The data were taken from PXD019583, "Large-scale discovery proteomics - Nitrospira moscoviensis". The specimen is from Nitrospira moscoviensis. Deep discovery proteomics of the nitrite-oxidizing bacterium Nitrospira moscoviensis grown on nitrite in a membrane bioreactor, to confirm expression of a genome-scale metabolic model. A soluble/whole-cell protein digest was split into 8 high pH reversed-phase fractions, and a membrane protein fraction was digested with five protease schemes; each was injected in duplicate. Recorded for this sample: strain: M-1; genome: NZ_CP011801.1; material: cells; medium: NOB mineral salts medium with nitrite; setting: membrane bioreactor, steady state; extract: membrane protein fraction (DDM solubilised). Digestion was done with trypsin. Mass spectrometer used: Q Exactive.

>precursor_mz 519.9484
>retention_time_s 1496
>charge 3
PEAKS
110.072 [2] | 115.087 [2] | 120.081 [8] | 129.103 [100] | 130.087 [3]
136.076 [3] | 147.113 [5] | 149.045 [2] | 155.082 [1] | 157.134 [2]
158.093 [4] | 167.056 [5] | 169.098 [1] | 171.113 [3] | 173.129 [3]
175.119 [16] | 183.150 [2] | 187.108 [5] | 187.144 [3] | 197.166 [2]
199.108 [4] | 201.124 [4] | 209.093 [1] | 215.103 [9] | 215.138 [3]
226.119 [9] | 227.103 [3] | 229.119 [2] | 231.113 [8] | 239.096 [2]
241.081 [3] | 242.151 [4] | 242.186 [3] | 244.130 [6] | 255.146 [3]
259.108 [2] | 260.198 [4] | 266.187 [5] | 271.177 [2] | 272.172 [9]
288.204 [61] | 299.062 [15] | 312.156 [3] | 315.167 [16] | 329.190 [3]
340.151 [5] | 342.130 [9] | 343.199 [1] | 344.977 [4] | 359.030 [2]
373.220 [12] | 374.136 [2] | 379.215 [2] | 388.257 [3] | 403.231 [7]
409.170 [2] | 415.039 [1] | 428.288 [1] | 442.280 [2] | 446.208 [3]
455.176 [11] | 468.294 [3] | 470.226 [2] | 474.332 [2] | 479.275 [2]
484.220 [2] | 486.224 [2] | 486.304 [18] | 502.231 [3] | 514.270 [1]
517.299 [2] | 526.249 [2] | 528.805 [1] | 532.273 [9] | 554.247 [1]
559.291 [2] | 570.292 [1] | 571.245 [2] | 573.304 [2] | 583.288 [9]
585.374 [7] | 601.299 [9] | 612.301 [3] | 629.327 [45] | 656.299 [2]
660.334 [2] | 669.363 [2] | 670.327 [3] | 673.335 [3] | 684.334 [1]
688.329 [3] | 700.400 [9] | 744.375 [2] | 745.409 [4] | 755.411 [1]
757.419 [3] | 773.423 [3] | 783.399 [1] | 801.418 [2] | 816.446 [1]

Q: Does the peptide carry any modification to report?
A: Yes. Mods: cyclisation to pyroglutamate on the N-terminus.

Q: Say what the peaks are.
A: 175.119 -> y1; 288.204 -> y2; 403.231 -> y3; 532.273 -> y4; 629.327 -> y5; 315.167 -> y5^2; 757.419 -> y6; 379.215 -> y6^2; 479.275 -> y8^2; 528.805 -> y9^2; 259.108 -> b2; 374.136 -> b3; 502.231 -> b4; 601.299 -> b5; 688.329 -> b6; 801.418 -> b7; 158.093 -> y1-NH3; 271.177 -> y2-NH3; 612.301 -> y5-NH3; 484.220 -> b4-H2O; 583.288 -> b5-H2O; 670.327 -> b6-H2O; 783.399 -> b7-H2O; 231.113 -> a2; 573.304 -> a5; 660.334 -> a6; 773.423 -> a7; 514.270 -> p-NH3^3; 342.130 -> int. PED; 343.199 -> int. DKV; 428.288 -> int. KVSL; 470.226 -> int. KPED; 120.081 -> immonium F

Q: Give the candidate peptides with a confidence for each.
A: [-17.0265]-QFDKVSLKPEDLR
Posterior probability: 99%

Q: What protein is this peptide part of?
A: Histidinol dehydrogenase (hisD, A0A0K2G8J1), residues 54 to 66.

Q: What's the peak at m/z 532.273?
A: For m/z 532.273, the assignment is y4: the last 4 residues (EDLR), charge 1+.